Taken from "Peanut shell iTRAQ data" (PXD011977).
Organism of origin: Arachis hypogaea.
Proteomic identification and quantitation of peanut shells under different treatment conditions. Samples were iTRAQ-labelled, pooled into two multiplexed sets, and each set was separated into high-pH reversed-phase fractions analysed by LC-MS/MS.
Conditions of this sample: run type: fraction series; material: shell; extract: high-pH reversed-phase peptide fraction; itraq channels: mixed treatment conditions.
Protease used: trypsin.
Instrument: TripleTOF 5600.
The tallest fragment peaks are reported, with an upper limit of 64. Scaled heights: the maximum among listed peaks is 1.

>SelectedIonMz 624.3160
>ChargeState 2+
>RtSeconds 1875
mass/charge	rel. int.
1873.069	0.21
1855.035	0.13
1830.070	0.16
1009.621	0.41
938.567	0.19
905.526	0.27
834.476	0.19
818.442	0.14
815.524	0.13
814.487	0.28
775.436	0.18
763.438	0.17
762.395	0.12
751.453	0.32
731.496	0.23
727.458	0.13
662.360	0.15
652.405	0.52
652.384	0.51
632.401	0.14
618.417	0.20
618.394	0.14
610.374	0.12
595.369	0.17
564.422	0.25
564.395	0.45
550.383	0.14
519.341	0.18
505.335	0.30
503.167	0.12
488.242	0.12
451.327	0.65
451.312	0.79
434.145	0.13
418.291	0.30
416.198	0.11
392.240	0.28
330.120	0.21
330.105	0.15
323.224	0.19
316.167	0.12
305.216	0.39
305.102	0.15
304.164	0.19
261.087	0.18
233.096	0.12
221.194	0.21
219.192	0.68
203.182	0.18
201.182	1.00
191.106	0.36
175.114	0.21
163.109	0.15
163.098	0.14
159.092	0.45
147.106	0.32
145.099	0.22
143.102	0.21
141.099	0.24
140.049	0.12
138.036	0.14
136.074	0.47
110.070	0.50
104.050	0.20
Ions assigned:
y1+ +K[iTRAQ8plex]	451.312
y2+ +L	564.395
y3+ +Y	727.458
y4+ +S	814.487
imm M	104.050
imm Y	136.074
Best match: [Acetyl]-MMESYLK[iTRAQ8plex]
P(correct): 99%
Mods: acetylation on the N-terminus and an iTRAQ 8-plex tag on K7; Elemental formula: C48[13C]7H90N11[15N]O16S2; Calculated monoisotopic mass: 1246.6244 Da; Precursor error: -5.6 ppm; Bond coverage: 4 of 6; Protein match: Calcium-transporting ATPase (Ahy_Scaffold1g106997, A0A444WU16); Location: 1-7; Measured neutral mass: 1246.617 Da; Residues whose order the peaks leave open: M1-E3